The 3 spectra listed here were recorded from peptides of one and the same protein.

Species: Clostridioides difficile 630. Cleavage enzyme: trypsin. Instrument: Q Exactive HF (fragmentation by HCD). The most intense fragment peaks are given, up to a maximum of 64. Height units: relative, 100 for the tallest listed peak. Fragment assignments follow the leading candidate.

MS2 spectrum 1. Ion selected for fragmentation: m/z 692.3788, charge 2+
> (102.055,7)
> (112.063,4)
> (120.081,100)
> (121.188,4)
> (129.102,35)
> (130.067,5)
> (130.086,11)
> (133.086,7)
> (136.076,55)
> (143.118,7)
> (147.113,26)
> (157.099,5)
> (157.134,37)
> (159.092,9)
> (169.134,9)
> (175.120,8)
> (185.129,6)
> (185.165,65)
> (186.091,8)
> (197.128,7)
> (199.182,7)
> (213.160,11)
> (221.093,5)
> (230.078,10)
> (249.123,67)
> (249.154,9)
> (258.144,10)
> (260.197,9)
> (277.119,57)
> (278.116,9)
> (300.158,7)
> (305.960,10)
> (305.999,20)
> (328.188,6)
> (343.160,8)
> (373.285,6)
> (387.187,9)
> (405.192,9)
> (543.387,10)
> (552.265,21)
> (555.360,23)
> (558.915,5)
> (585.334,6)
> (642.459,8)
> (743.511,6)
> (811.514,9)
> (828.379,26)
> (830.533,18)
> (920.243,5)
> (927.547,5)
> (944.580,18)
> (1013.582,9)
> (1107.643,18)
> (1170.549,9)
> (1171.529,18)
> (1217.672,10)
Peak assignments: y1 +K = 147.113, y2 +L = 260.197, y3 +I = 373.285, y5 +GL = 543.387, y6 +V = 642.459, y7 +T = 743.511, y8 +S = 830.533, y9 +N = 944.580, y10 +Y = 1107.643, b2 +FE = 277.119, y1-H2O = 129.102, y1-NH3 = 130.086, y9-NH3 = 927.547, a2 = 249.123, int VG = 157.099, int TVG = 258.144, int YN = 278.116, imm(E) = 102.055, imm(F) = 120.081, imm(Y) = 136.076
Matches: {"FEYNSTVGLILK": "99%"}

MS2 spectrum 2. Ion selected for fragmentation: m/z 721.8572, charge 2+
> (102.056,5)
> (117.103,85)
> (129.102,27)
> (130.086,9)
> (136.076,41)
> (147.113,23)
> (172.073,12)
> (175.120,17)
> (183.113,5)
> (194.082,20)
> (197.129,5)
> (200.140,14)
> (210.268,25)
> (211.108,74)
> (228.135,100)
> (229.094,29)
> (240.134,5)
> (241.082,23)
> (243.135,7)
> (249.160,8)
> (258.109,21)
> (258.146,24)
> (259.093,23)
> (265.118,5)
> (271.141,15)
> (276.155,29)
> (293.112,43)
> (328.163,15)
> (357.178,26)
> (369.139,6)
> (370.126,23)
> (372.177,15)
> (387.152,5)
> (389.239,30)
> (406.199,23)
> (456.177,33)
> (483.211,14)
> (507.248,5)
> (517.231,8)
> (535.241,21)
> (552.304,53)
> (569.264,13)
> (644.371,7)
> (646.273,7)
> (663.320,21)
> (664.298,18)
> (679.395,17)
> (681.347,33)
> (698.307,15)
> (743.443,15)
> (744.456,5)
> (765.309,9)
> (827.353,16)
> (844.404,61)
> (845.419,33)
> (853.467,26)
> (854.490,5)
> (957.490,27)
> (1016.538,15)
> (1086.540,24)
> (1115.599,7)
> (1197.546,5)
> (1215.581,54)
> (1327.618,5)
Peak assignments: y1 +K = 147.113, y2 +E = 276.155, y3 +I = 389.239, y4 +Y = 552.304, y5 +E = 681.347, y6 +Y = 844.404, y7 +I = 957.490, y8 +E = 1086.540, y9 +E = 1215.581, b2 +VQ = 228.135, b3 +E = 357.178, y1-H2O = 129.102, y1-NH3 = 130.086, y2-H2O = 258.146, y10-H2O++ = 663.320, b2-NH3 = 211.108, a2 = 200.140, int EE-H2O = 241.082, int EI = 243.135, int QE = 258.109, int EE = 259.093, int YE-CO = 265.118, int YE = 293.112, int QEE-H2O = 369.139, int EEI = 372.177, int QEE = 387.152, int EIY = 406.199, int YEY = 456.177, int EEIY = 535.241, int IYEY = 569.264, imm(E) = 102.056, imm(Y) = 136.076
Matches: {"VQEEIYEYIEK": "99%"}

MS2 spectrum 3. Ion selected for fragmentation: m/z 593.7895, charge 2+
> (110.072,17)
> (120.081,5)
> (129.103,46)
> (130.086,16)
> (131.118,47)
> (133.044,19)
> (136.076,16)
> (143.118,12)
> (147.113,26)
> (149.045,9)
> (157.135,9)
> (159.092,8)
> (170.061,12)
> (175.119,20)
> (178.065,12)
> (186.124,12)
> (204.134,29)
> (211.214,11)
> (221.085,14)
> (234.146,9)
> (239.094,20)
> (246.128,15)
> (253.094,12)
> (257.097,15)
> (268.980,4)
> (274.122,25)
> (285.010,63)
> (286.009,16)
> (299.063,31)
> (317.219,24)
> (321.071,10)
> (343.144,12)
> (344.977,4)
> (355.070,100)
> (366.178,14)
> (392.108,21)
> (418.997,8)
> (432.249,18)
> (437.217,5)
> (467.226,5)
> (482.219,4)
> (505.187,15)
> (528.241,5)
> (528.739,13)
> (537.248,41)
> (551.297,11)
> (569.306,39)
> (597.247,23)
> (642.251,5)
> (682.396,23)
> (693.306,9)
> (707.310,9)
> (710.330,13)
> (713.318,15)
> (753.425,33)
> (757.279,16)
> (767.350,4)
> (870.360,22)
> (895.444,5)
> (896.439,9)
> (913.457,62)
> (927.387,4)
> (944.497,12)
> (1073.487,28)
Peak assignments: y1 +K = 147.113, y2 +G = 204.134, y3 +L = 317.219, y4 +D = 432.249, y5 +H = 569.306, y6 +L = 682.396, y7 +A = 753.425, y8 +C(+57.02) = 913.457, y9 +C(+57.02) = 1073.487, y9++ = 537.248, b2 +IC(+57.02) = 274.122, b4 +C(+57.02)A = 505.187, b7 +LHD = 870.360, y1-H2O = 129.103, y1-NH3 = 130.086, y2-H2O = 186.124, y5-H2O = 551.297, y8-H2O = 895.444, y8-NH3 = 896.439, y9-H2O++ = 528.241, y9-NH3++ = 528.739, a2 = 246.128, int LHD = 366.178, int C(+57.02)C(+57.02)A = 392.108, int ALHD = 437.217, int C(+57.02)ALH = 482.219, imm(H) = 110.072, imm(C(cam)) = 133.044
Matches: {"IC(+57.02)C(+57.02)ALHDLGK": "99%"}

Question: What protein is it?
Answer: CRISPR-associated ATP-dependent helicase (CD630_24510, Q182D7).

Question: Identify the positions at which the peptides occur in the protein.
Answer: ICCALHDLGK (55-64), VQEEIYEYIEK (151-161), FEYNSTVGLILK (791-802).

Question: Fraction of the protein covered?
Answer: The peptides include 33 of the 802 residues of the protein (4%).